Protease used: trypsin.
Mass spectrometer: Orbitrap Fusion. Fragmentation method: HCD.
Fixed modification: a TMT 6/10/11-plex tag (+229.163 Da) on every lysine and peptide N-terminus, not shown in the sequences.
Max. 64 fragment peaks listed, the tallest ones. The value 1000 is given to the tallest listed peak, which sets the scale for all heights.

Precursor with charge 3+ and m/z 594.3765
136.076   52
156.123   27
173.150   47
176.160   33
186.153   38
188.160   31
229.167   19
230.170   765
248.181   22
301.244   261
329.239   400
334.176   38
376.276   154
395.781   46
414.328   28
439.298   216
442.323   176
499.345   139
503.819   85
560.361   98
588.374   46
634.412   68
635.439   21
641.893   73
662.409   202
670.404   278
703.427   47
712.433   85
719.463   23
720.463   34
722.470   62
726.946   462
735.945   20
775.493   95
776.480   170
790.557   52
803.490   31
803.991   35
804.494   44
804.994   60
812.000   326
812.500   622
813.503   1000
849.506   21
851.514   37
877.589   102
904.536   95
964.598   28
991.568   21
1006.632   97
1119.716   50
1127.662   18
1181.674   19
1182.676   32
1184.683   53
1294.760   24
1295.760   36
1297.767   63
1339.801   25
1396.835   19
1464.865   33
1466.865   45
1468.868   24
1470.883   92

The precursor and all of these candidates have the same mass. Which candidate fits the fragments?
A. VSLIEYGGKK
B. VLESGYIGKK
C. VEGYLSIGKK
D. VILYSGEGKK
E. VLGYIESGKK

E, peptide VLGYIESGKK. Match counts for b and y ions: 7 for A, 10 for B, 7 for C, 10 for D and 21 for E.

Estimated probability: 99%
Fragment assignments: 230.17 [tag ion], 726.95 [y9²⁺], 329.24 [b1], 670.40 [y8²⁺], 301.24 [a1], 439.30 [y4²⁺], 662.41 [b4], 442.32 [b2], 376.28 [y1], 499.35 [b3], 877.59 [y4], 560.36 [y6²⁺], 1006.63 [y5], 775.49 [b5], 904.54 [b6], 503.82 [y5²⁺], 641.89 [y7²⁺], 634.41 [a4], 136.08 [imm(Y)], 790.56 [y3], 1119.72 [y6], 703.43 [b9²⁺], 588.37 [p-H2O³⁺], 395.78 [y3²⁺], 334.18 [internal LGY], 414.33 [a2], 1339.80 [y8], 991.57 [b7]